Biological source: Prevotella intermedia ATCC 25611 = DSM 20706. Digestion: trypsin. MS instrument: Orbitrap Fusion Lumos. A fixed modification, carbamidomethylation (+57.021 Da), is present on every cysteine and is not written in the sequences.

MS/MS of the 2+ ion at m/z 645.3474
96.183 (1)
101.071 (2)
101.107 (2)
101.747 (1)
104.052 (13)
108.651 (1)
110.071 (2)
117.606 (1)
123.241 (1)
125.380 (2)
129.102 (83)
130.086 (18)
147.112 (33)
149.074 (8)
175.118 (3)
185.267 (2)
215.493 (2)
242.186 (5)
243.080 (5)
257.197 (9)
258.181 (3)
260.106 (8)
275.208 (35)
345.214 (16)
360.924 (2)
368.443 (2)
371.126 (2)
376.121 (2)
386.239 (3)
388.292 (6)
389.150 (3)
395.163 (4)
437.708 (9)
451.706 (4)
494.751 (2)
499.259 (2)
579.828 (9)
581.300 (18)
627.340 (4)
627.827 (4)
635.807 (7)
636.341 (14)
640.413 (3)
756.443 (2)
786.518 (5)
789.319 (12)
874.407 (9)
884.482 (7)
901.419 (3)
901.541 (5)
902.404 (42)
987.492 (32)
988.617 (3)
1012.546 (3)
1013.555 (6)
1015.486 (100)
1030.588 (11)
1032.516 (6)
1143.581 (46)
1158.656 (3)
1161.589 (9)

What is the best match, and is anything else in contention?
MQEN[Deamidated]RELIKK (99%)

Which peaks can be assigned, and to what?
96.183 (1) [n/a]
101.071 (2) [imm. Q]
101.107 (2) [imm. K]
101.747 (1) [n/a]
104.052 (13) [imm. M]
108.651 (1) [n/a]
110.071 (2) [n/a]
117.606 (1) [n/a]
123.241 (1) [n/a]
125.380 (2) [n/a]
129.102 (83) [y1-H2O]
130.086 (18) [y1-NH3]
147.112 (33) [y1]
149.074 (8) [n/a]
175.118 (3) [n/a]
185.267 (2) [n/a]
215.493 (2) [n/a]
242.186 (5) [IK internal]
243.080 (5) [b2-NH3]
257.197 (9) [y2-H2O]
258.181 (3) [y2-NH3]
260.106 (8) [b2]
275.208 (35) [y2]
345.214 (16) [n/a]
360.924 (2) [n/a]
368.443 (2) [n/a]
371.126 (2) [n/a]
376.121 (2) [n/a]
386.239 (3) [n/a]
388.292 (6) [y3]
389.150 (3) [b3]
395.163 (4) [b6++]
437.708 (9) [n/a]
451.706 (4) [b7++]
494.751 (2) [n/a]
499.259 (2) [n/a]
579.828 (9) [y9++]
581.300 (18) [n/a]
627.340 (4) [n/a]
627.827 (4) [n/a]
635.807 (7) [n/a]
636.341 (14) [precursor-H2O++]
640.413 (3) [n/a]
756.443 (2) [n/a]
786.518 (5) [y6]
789.319 (12) [b6]
874.407 (9) [a7]
884.482 (7) [n/a]
901.419 (3) [n/a]
901.541 (5) [y7]
902.404 (42) [b7]
987.492 (32) [a8]
988.617 (3) [n/a]
1012.546 (3) [n/a]
1013.555 (6) [y8-NH3]
1015.486 (100) [b8]
1030.588 (11) [y8]
1032.516 (6) [n/a]
1143.581 (46) [b9]
1158.656 (3) [y9]
1161.589 (9) [n/a]